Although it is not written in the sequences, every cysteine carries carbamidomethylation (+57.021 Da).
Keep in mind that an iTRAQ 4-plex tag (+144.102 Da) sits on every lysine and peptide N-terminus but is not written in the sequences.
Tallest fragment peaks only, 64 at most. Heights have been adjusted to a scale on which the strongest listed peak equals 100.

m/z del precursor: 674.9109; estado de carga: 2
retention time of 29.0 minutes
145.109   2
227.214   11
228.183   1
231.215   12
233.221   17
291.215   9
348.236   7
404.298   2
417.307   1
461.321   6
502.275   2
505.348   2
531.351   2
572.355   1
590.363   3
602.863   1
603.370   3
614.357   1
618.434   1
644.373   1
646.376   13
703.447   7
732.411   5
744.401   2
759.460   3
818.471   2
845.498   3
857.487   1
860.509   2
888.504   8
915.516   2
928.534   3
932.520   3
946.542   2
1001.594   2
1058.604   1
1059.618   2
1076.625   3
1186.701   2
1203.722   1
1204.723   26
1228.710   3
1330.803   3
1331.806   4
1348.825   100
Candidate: KNDLELGK
Confidence: 99%
Monoisotopic mass: 1347.8087 Da | Mass error: -1.1 ppm | Backbone bonds with an ion: 7 of 7 | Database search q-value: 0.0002 | Protein's organism: Neisseria gonorrhoeae | Order not shown by the fragments: none
Assigned peaks: {"145.109": "whole tag", "291.215": "y(1)", "348.236": "y(2)", "417.307": "b(1)", "461.321": "y(3)", "531.351": "b(2)", "572.355": "y(4)-H2O", "590.363": "y(4)", "646.376": "b(3)", "703.447": "y(5)", "759.460": "b(4)", "818.471": "y(6)", "860.509": "a(5)", "888.504": "b(5)", "932.520": "y(7)", "1001.594": "b(6)", "1058.604": "b(7)", "1348.825": "prec"}
Probably co-isolated: KGEEITIK, 2+, precursor 675.42. Ions: y(2) 404.298, y(3) 505.348, b(3) 603.370, y(4) 618.434, b(4) 732.411, b(5) 845.498, b(6) 946.542

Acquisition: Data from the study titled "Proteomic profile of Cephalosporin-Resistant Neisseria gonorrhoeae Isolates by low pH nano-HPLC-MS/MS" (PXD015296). Sample source (organism): Neisseria gonorrhoeae. The study compares the whole-cell proteomes of three extended-spectrum cephalosporin-resistant Neisseria gonorrhoeae clinical isolates with the susceptible reference strain ATCC 49226 to explore resistance mechanisms. All four strains were labelled with iTRAQ 4plex, mixed, and fractionated by high-pH reversed-phase chromatography before low-pH nano-LC-MS/MS. Experimental condition: material: cells; medium: GC agar; time: 20 h growth; extract: whole-cell lysate, tryptic peptides; itraq channels: reference strain ATCC 49226 (114) and three cephalosporin-resistant clinical isolates (115, 116, 117). Proteins were subjected to digestion with trypsin. These spectra were measured on Q Exactive.